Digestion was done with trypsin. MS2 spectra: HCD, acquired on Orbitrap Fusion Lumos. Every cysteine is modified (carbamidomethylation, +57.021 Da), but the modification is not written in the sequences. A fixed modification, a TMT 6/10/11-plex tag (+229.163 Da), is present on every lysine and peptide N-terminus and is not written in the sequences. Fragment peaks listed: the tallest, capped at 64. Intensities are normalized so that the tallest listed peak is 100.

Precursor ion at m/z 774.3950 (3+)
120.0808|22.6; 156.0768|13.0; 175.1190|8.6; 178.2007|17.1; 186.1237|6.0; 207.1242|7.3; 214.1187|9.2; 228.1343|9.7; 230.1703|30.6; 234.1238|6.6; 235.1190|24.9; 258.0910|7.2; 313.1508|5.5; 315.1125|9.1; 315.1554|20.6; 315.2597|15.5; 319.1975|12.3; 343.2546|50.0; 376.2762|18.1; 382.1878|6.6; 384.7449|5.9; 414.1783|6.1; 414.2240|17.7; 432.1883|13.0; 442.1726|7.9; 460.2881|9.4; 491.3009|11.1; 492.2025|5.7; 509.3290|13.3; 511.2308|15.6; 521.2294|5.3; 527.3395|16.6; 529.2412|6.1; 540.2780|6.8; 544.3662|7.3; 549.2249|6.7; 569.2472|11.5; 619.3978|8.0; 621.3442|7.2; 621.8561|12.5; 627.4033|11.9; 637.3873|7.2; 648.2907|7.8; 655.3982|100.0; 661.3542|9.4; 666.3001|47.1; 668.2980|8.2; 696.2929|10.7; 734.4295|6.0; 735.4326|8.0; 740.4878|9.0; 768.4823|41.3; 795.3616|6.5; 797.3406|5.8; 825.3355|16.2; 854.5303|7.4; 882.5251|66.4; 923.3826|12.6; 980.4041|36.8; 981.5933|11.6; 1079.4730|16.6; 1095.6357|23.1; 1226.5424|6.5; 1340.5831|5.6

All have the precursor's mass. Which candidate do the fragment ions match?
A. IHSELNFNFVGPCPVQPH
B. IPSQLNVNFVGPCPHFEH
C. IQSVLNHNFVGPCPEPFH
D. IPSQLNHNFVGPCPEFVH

Chosen: B (IPSQLNVNFVGPCPHFEH). b and y ions matched in the spectrum: 2 for A, 16 for B, 3 for C and 6 for D.

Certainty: near certain
Peak identities: 120.0808 = Imm-F | 156.0768 = y1 | 186.1237 = int(NV-CO) | 207.1242 = int(PH-CO) | 214.1187 = int(NV) | 228.1343 = int(LN) | 230.1703 = whole tag | 235.1190 = int(PH) | 258.0910 = int(PC) | 313.1508 = int(PSQ) | 315.1125 = int(GPC) | 315.2597 = a1 | 343.2546 = b1 | 382.1878 = int(PHF) | 414.1783 = y3-H2O | 432.1883 = y3 | 492.2025 = int(PCPH) | 509.3290 = b3-H2O | 511.2308 = int(PHFE) | 527.3395 = b3 | 540.2780 = int(PSQLN) | 569.2472 = y4 | 627.4033 = a4 | 637.3873 = b4-H2O | 648.2907 = y5-H2O | 655.3982 = b4 | 666.3001 = y5 | 740.4878 = a5 | 768.4823 = b5 | 854.5303 = a6 | 882.5251 = b6 | 923.3826 = y7 | 980.4041 = y8 | 981.5933 = b7 | 1079.4730 = y9 | 1095.6357 = b8 | 1226.5424 = y10 | 1340.5831 = y11